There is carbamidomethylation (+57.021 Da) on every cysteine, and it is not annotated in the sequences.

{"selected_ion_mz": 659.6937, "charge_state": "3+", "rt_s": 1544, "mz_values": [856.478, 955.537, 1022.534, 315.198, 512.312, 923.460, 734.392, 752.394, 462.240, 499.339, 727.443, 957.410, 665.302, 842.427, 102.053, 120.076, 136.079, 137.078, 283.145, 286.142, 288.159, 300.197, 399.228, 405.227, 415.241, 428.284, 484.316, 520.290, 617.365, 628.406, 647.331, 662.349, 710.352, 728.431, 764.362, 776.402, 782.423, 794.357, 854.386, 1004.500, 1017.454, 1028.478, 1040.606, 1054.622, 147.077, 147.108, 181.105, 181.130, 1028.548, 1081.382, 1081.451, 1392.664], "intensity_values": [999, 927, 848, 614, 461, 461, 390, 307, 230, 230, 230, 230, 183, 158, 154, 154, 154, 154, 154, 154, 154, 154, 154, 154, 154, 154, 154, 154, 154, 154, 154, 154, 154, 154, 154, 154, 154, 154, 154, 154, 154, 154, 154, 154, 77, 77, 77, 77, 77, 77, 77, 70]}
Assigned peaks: y3 +PAK 315.198; y4 +I 428.284; y7 +DIA 727.443; y8 +E 856.478; y9 +V 955.537; y10 +V 1054.622; b7 752.394; b9 +GN 923.460; b9++ 462.240; b10 +V 1022.534; b7-H2O 734.392; b10-H2O 1004.500
Proposed peptide: VTHIDSVGNVVEDIAIPAK
Confidence: high, 90%
PTMs: none; Theoretical neutral mass: 1976.0579 Da; Error: +0.7 ppm; Bond coverage: 7 of 18; Order not fixed by the main ion series: V1-V7, G8-N9, D13-A15, P17-K19

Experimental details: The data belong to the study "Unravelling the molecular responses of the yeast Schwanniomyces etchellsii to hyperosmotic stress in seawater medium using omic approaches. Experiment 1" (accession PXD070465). The protease here was trypsin. Tandem mass spectra were obtained on TripleTOF 6600+.